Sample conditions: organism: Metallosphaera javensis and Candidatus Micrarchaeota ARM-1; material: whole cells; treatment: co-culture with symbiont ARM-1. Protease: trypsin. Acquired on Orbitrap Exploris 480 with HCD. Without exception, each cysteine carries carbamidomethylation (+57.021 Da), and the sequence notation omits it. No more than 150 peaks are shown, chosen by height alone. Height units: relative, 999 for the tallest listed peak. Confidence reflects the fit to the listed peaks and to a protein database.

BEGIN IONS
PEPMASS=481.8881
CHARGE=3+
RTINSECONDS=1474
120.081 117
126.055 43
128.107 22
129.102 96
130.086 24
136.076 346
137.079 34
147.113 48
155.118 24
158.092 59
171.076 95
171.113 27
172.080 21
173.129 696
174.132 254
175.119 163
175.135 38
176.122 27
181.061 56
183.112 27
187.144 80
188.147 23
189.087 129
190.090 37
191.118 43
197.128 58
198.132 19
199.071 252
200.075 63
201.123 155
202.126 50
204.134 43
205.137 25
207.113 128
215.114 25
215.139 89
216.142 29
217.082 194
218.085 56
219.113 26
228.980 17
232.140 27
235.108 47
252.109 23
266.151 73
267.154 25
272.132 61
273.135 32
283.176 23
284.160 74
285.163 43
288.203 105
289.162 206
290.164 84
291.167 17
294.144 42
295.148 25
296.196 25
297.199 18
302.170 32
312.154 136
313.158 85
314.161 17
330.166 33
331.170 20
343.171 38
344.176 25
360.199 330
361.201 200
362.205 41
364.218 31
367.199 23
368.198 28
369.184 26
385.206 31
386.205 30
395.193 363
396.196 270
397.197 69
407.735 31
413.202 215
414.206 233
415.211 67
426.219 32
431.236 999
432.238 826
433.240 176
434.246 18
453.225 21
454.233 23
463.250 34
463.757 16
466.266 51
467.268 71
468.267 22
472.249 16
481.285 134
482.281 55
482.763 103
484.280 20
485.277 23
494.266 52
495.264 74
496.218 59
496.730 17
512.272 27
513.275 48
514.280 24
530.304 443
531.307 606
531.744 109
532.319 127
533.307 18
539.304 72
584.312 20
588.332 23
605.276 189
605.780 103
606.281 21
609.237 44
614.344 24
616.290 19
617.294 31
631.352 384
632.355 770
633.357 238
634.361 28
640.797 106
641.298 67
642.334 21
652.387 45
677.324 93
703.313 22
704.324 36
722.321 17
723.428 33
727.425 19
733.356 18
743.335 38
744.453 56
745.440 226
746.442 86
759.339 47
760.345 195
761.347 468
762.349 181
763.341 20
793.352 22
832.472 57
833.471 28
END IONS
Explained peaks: 175.119 -> y1 +R; 531.307 -> y4 +EAR; 266.151 -> y4++; 395.193 -> y6++ +EE; 496.218 -> y8++ +SD; 531.744 -> y9++ +A; 605.276 -> y10++ +F; 640.797 -> y11++ +A; 235.108 -> b2 +YA; 158.092 -> y1-NH3; 642.334 -> y5-H2O; 207.113 -> a2; 120.081 -> imm F; 136.076 -> imm Y; 137.079 -> imm Y isotope; 176.122 -> y1 isotope; 605.780 -> y10++ isotope; 606.281 -> y10++ 2nd isotope; 641.298 -> y11++ isotope
Best hit: YAFASDEEEARR
Match confidence: secure, 99%
Formula: C61H90N18O23 | Share of listed intensity explained: 17% | Precursor neutral mass: 1442.642 Da
Another precursor seems to contribute: NHQNDLAILNHR/3 at m/z 482.25, with 252.109 -> b2; 426.219 -> y3; 539.304 -> y4; 609.237 -> b5; 652.387 -> y5; 722.321 -> b6; 723.428 -> y6